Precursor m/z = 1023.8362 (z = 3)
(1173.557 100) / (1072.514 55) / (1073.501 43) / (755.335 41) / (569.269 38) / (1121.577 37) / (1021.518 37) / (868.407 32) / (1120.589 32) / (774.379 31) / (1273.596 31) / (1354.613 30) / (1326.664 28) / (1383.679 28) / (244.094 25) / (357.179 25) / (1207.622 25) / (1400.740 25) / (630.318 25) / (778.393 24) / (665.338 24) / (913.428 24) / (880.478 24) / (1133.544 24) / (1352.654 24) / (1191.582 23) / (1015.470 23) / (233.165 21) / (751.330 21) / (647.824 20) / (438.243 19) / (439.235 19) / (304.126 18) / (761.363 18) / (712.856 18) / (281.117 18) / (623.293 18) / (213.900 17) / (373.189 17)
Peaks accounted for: 569.269 is y5 | 755.335 is y7 | 868.407 is y8 | 1015.470 is y9 | 1072.514 is y10 | 1173.557 is y11 | 665.338 is b5 | 1021.518 is b8 | 1120.589 is b9 | 1207.622 is b10 | 647.824 is b11(2+) | 357.179 is y3-18 | 1383.679 is y13-17 | 1073.501 is y20-18(2+) | 712.856 is b12-17(2+) | 244.094 is internal DQ
First choice: LVEWHQLDVSSFLDQVTGFLGEHGQLD 90%
Mods: none
Chemical formula: C139H205N35O44
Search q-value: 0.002
Observed mass: 3068.487 Da
Peptide ends: one end was not made by the enzyme

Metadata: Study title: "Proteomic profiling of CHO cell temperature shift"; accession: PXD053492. Source organism: Cricetulus griseus. Recorded for this sample: strain: CHO-K1 (monoclonal antibody producing); material: cells; medium: SFM-II; treatment: 37 °C (no shift). The protease used was trypsin. Tandem mass spectra were obtained on Orbitrap Eclipse by means of HCD fragmentation.